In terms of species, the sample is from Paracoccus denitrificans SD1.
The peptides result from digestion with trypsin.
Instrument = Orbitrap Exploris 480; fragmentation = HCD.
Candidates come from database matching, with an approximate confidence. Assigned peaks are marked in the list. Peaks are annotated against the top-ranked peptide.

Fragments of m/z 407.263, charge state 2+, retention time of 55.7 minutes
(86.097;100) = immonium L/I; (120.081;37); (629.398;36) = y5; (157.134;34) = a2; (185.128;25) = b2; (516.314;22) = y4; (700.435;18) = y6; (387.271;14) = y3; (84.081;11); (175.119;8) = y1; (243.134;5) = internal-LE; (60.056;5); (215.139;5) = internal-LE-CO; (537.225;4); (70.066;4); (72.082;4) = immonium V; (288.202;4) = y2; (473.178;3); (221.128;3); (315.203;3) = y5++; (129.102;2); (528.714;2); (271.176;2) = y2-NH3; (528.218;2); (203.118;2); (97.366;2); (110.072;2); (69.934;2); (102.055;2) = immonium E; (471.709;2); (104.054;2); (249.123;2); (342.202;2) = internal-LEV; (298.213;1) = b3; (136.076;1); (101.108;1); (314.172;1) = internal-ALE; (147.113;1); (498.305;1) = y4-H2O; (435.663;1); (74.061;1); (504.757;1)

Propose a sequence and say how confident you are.
LALEVLR
ID confidence: 99%

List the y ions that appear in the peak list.
y1, y2, y3, y4, y5 and y6.